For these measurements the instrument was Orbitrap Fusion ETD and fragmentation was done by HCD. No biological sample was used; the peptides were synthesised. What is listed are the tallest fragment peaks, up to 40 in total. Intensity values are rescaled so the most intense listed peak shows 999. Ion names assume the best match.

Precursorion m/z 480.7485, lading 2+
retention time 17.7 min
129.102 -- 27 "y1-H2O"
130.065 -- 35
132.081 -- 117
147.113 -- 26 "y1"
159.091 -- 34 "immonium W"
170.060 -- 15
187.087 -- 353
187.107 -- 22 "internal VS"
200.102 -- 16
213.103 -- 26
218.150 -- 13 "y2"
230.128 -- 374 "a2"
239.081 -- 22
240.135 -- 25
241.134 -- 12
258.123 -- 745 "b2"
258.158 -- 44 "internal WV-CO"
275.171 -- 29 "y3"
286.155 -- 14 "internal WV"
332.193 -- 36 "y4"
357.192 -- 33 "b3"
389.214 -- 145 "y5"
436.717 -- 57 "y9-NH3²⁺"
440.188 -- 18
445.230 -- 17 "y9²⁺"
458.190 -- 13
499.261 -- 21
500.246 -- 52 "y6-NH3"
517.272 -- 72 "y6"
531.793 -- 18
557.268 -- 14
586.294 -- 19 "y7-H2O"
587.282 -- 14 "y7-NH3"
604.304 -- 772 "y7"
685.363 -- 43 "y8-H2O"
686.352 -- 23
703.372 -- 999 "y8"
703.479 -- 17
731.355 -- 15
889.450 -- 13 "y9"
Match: AWVSQGGGAK
Match confidence: 99%
Other contenders: none in contention
Modifications: none
Theoretical neutral mass: 959.4825 Da
Intensity explained: 83%
Bond coverage: 9 of 9
Precursor neutral mass: 959.482 Da
Termini: one end was not made by the enzyme